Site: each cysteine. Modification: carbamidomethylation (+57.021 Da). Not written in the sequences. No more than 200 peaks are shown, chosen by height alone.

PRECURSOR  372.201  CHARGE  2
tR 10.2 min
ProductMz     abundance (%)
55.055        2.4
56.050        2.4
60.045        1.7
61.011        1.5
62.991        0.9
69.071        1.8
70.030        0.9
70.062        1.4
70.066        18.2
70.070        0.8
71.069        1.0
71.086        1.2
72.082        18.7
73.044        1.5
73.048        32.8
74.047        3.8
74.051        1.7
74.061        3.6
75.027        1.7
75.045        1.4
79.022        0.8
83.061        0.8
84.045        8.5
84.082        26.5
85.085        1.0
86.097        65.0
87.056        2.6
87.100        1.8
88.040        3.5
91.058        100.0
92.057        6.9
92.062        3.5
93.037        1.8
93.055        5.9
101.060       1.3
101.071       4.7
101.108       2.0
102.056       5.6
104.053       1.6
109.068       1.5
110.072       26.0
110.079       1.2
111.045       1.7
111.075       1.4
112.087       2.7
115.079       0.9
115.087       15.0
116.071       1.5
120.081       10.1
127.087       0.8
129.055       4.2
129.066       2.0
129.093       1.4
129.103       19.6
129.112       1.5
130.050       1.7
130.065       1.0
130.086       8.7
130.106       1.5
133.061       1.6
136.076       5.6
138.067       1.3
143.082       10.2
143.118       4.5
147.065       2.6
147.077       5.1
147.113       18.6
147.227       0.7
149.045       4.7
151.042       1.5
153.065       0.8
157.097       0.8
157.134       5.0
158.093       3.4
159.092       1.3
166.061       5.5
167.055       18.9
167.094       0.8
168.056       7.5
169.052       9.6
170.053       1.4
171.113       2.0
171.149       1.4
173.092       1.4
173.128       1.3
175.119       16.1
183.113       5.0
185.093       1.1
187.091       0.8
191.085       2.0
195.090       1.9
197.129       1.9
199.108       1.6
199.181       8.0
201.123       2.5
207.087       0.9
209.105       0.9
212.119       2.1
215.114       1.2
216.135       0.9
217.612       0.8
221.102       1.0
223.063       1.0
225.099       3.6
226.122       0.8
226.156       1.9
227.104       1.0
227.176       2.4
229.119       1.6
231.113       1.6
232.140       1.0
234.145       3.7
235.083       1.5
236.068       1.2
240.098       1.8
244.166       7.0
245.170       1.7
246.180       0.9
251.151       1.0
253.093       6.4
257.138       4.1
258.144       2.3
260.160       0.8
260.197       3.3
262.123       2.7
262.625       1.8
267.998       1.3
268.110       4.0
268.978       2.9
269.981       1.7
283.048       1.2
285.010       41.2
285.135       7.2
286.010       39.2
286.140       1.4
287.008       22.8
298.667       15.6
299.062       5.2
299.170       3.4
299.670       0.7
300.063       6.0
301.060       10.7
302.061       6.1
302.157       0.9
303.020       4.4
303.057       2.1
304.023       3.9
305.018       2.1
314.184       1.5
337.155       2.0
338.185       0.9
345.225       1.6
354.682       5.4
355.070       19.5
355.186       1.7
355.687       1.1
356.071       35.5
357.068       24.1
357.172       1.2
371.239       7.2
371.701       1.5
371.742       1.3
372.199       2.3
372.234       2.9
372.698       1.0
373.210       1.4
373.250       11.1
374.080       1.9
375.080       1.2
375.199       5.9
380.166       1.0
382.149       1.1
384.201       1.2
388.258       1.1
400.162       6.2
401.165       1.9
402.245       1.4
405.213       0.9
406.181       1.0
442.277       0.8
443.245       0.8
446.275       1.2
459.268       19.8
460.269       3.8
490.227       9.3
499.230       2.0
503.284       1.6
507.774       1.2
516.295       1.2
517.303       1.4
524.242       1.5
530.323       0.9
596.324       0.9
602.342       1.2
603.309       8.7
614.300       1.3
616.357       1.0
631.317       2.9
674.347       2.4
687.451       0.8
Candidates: {"FHGGIGR": 0.90}
PTMs: none
Calculated mass: 742.3875 Da
Share of listed intensity explained: 18%
Cleavages seen: 6 of 6
Measured neutral mass: 742.387 Da
Order not fixed by the main ion series: none
Peaks accounted for: 175.12 is y1 | 232.14 is y2 | 345.23 is y3 | 402.25 is y4 | 459.27 is y5 | 596.32 is y6 | 298.67 is y6++ | 285.14 is b2 | 158.09 is y1-NH3 | 215.11 is y2-NH3 | 191.09 is b4-H2O++ | 257.14 is a2 | 372.20 is precursor++ | 86.10 is Imm-L/I | 110.07 is Imm-H | 112.09 is Imm-R-NH3 | 120.08 is Imm-F | 129.11 is Imm-R | 87.10 is Imm-L/I M+1 | 111.08 is Imm-H M+1 | 286.14 is b2 M+1 | 299.17 is y6++ M+1 | 299.67 is y6++ M+2 | 372.70 is precursor++ M+1 | 460.27 is y5 M+1

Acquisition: The protease here was trypsin. Fragmentation used: HCD.